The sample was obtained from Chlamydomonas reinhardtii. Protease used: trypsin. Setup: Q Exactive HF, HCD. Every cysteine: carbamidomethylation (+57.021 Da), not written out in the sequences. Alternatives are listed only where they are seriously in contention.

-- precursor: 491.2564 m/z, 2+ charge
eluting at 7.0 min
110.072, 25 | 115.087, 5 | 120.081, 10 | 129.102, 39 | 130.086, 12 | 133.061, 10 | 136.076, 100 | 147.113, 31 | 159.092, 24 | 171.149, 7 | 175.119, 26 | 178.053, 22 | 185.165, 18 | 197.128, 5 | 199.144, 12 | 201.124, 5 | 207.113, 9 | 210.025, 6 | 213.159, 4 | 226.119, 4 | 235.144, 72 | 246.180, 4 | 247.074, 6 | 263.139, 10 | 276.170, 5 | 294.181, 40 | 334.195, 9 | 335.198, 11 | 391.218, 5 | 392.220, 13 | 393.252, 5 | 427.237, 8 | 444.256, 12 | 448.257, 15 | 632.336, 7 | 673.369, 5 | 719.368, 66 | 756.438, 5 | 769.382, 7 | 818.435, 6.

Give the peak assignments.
{"175.119": "y1 +R", "276.170": "y2 +T", "444.256": "y4 +PA", "632.336": "y6 +ST", "719.368": "y7 +S", "818.435": "y8 +V", "263.139": "b2 +YV", "235.144": "a2", "136.076": "immonium Y"}

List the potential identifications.
YVSSTPATR
Confidence in the match: firm
Next best: none in contention

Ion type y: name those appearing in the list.
y1, y2, y4, y6, y7 and y8.

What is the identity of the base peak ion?
The annotation at m/z 136.076 is immonium Y, which stands for the immonium ion of tyrosine.

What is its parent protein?
28 kDa inner dynein arm light chain, axonemal (IDA4, Q39604), residues 72 to 80; the same sequence is also encoded elsewhere (other genes: 1).